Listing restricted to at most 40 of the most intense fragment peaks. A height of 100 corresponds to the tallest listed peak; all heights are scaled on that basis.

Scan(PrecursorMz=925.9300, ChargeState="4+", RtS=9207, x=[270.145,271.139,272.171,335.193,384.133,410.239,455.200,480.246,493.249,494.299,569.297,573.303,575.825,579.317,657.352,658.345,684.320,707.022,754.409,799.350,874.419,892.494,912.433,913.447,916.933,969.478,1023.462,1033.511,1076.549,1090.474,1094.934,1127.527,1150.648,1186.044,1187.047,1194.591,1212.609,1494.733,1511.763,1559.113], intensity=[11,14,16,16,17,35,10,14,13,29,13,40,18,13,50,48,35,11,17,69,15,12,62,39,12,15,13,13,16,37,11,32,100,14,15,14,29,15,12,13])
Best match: NQIHLFSEPQFQGHSQSFEETTSQIDDSFSTK as its M+1 isotope, probability 0.90
PTMs: none
Theoretical neutral mass: 3698.6761 Da
Bond coverage: 10 of 31
Protein: Beta/gamma crystallin domain-containing protein 1 (CRYBG1, Q9Y4K1)
Location: 1823-1854
Species: Homo sapiens
Measured neutral mass: 3699.691 Da (M+1 peak)
Order not fixed by the main ion series: N1-H4, L5-E8, P9-Q10, F11-E20, S23-Q24, S28-F29, S30-K32
Peak labels:
335.193,y3 +STK
569.297,y5 +SF
684.320,y6 +D
799.350,y7 +D
912.433,y8 +I
1127.527,y10 +SQ
493.249,b4
969.478,b8
1194.591,b10 +PQ
1186.044,b20^2
1023.462,y9-NH3

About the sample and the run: The sample was obtained from Homo sapiens. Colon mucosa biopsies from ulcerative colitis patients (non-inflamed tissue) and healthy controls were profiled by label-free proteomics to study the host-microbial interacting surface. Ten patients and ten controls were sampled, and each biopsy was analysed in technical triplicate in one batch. Recorded for this sample: material: colon mucosa biopsy (sigmoid); clinical group: healthy control; method: nanoLC C18, Q Exactive Plus, positive DDA, label-free. The enzyme used for digestion was trypsin. Fragmentation type: HCD.